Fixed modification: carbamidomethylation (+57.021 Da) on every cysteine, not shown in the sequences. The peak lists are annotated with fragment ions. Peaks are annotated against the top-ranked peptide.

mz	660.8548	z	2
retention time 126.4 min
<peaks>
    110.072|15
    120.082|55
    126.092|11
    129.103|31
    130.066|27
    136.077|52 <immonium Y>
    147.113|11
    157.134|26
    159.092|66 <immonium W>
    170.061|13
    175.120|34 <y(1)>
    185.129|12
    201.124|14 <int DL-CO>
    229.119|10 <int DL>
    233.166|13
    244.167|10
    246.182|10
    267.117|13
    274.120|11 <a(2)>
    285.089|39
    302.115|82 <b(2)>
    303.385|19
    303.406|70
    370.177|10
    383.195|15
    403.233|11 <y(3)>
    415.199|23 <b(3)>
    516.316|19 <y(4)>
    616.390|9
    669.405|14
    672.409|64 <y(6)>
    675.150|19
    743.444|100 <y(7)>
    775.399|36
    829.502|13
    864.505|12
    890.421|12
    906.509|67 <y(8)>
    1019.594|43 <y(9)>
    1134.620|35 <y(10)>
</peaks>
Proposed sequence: WDLYAGVLVER [very high, 99%]
Theoretical neutral mass: 1319.6874 Da | Error: +5.8 ppm | Intensity explained: 55% | Bonds covered: 8 of 10 | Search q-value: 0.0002 | Protein match: Large ribosomal subunit protein mL46 (mRpL46, Q9W086) | Taxon: Drosophila melanogaster | Measured neutral mass: 1319.695 Da | Residues whose order the peaks leave open: G6-V7, V9-E10

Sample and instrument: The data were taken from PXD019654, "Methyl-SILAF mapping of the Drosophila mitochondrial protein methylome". The sample under study is from Drosophila melanogaster. Proteins were subjected to digestion with trypsin. Fragmentation was carried out by HCD.